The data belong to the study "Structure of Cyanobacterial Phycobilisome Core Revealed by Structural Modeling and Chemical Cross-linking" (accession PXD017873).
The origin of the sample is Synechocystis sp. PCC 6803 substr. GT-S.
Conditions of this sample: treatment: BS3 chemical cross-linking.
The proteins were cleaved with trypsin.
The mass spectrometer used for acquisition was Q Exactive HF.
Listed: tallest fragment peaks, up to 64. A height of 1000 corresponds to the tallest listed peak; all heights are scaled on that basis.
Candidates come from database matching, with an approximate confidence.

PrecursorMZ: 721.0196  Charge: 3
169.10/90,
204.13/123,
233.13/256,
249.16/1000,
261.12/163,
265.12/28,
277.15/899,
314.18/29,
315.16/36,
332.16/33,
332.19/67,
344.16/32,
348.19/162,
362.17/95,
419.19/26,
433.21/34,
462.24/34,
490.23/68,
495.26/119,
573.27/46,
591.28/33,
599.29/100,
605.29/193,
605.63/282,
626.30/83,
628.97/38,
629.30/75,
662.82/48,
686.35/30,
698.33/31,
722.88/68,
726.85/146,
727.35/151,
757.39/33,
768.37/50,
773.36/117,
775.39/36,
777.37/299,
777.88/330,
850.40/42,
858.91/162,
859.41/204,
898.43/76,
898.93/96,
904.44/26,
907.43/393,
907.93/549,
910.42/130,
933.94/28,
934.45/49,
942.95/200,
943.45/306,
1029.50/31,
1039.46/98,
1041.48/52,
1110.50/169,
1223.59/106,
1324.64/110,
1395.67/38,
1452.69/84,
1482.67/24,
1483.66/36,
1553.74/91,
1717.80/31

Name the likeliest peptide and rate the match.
{"YLAPYTGATLAEHFMYQGK": "99%"}

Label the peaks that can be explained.
- 204.13: y2+
- 332.19: y3+
- 495.26: y4+
- 626.30: y5+
- 773.36: y6+
- 910.42: y7+
- 1039.46: y8+
- 1110.50: y9+
- 1223.59: y10+
- 1324.64: y11+
- 662.82: y11++
- 1395.67: y12+
- 698.33: y12++
- 1452.69: y13+
- 726.85: y13++
- 1553.74: y14+
- 777.37: y14++
- 858.91: y15++
- 907.43: y16++
- 605.29: y16+++
- 942.95: y17++
- 628.97: y17+++
- 277.15: b2+
- 348.19: b3+
- 314.18: y3-H2O+
- 315.16: y3-NH3+
- 898.43: y16-H2O++
- 898.93: y16-NH3++
- 933.94: y17-H2O++
- 249.16: a2+
- 169.10: int. AP
- 233.13: int. PY-CO
- 261.12: int. PY
- 265.12: int. YT
- 332.16: int. APY
- 344.16: int. PYT-H2O
- 362.17: int. PYT
- 419.19: int. PYTG
- 433.21: int. APYT
- 490.23: int. PYTGA
- 591.28: int. PYTGAT
- 605.63: y16+++ M+1
- 629.30: y17+++ M+1
- 727.35: y13++ M+1
- 777.88: y14++ M+1
- 859.41: y15++ M+1
- 907.93: y16++ M+1
- 934.45: y17-H2O++ M+1
- 943.45: y17++ M+1